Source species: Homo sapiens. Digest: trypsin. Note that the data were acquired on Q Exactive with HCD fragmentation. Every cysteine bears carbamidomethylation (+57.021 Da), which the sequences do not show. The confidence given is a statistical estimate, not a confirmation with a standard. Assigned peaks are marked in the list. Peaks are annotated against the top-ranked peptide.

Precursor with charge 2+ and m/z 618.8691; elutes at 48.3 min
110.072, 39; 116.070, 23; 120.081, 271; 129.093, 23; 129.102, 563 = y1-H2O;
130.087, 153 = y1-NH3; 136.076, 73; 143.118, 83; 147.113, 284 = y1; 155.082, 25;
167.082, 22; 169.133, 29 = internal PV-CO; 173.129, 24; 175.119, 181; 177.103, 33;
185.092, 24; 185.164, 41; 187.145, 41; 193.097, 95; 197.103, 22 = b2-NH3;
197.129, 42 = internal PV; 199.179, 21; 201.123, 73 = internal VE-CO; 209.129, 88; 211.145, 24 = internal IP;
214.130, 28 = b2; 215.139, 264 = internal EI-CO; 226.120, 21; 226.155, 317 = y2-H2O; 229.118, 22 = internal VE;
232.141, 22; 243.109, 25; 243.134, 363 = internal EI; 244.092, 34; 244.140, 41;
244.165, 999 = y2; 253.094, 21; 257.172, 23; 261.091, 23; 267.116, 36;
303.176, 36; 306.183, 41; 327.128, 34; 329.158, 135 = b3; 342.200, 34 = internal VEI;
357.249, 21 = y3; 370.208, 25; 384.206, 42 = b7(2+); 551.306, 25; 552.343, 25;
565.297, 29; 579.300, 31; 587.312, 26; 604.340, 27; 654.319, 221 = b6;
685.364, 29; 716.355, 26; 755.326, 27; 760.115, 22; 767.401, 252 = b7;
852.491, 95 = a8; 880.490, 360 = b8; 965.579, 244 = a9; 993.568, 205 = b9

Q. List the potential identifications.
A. GRDPVEILIPK - confident, 99%

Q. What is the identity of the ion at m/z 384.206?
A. You are looking at b7(2+) at m/z 384.206, which corresponds to the first 7 residues (GRDPVEI), charge 2+.

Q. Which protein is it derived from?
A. 7SK snRNA methylphosphate capping enzyme (MEPCE, Q7L2J0), residues 223 to 233.